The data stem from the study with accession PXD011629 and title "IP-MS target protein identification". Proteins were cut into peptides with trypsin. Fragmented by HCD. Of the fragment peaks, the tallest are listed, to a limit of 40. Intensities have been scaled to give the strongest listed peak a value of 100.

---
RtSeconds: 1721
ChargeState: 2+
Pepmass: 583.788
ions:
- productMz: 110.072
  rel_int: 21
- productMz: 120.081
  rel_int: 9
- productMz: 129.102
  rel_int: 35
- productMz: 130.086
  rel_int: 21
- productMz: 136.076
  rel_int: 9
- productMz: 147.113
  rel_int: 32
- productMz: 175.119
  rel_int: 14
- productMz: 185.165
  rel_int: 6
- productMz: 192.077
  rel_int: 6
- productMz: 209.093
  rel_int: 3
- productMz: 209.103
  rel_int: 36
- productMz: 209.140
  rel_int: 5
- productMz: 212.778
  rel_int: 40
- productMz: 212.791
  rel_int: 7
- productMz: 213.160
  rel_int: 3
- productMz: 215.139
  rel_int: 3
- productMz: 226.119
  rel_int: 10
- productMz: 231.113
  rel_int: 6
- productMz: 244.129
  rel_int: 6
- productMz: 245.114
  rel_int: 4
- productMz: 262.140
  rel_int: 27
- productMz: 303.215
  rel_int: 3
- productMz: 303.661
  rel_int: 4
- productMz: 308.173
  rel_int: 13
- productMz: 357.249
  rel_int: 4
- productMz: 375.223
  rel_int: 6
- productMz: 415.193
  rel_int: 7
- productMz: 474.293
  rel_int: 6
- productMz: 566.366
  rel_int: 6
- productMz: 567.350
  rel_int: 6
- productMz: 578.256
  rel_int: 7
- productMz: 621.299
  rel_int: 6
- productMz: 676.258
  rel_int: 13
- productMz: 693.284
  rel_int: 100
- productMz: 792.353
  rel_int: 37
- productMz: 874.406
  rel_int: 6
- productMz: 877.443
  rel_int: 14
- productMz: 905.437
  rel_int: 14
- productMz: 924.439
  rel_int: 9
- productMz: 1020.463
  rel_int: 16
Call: REEYDVLDK
Estimated confidence: very high
Also possible: none in contention
Calculated mass: 1165.5615 Da
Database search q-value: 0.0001
Species: Homo sapiens
Residues the ladder does not order: R1-E3
Ions assigned: y1-H2O 129.10, y1-NH3 130.09, Imm-Y 136.08, y1 147.11, VL-CO internal 185.17, VL internal 213.16, y2-H2O 244.13, y2-NH3 245.11, y2 262.14, y3 375.22, b3 415.19, y4 474.29, b4 578.26, b5-NH3 676.26, b5 693.28, b6 792.35, a7 877.44, b7 905.44, b8 1020.46